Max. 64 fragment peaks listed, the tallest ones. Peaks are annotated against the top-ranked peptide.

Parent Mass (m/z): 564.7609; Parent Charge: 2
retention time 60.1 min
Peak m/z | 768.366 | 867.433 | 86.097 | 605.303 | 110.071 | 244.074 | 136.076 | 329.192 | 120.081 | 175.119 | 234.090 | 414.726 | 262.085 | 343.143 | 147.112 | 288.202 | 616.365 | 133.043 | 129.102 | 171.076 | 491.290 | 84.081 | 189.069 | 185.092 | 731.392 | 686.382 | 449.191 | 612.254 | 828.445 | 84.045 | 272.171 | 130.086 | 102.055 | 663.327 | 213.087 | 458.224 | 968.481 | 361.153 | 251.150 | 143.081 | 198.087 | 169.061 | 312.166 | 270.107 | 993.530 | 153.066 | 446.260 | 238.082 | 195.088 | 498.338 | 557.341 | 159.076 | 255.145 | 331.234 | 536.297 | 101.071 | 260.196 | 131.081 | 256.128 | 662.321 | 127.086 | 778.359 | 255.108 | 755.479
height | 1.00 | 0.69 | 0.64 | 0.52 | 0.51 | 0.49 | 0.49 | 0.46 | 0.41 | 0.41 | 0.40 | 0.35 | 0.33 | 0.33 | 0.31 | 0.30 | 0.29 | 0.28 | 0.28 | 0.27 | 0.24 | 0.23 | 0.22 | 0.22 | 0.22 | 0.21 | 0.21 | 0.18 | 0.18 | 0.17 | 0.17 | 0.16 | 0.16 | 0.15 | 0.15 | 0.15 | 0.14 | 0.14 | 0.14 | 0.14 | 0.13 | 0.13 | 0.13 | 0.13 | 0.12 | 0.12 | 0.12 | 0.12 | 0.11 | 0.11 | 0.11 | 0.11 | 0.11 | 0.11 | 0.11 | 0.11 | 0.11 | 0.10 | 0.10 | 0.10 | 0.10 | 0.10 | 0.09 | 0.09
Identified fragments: y1 +R at 175.119 | y2 +P at 272.171 | y3 +G at 329.192 | y5 +FE at 605.303 | y6 +Y at 768.366 | y7 +V at 867.433 | y8 +T at 968.481 | b2 +C[Carbamidomethyl]T at 262.085 | b3 +V at 361.153 | y2-17 at 255.145 | y3-17 at 312.166 | b2-18 at 244.074 | b3-18 at 343.143 | a1 at 133.043 | a2 at 234.090 | imm. E-18 at 84.045 | imm. E at 102.055 | imm. F at 120.081 | imm. Y at 136.076
Sequences that fit:
  C[Carbamidomethyl]TVYFEGPR	0.99
Chemical formula: C50H73N13O15S
Monoisotopic mass: 1127.5070 Da
Explained intensity: 46%
Bond coverage: 7 of 8
Source protein: Prolow-density lipoprotein receptor-related protein 1 (Lrp1, Q91ZX7)
Observed mass: 1127.507 Da
Stretches of unproven order: F5-E6

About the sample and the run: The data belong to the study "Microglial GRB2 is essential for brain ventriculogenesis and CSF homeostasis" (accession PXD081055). Source species: Mus musculus. Digested with trypsin. Data were collected with HCD fragmentation on Q Exactive Plus.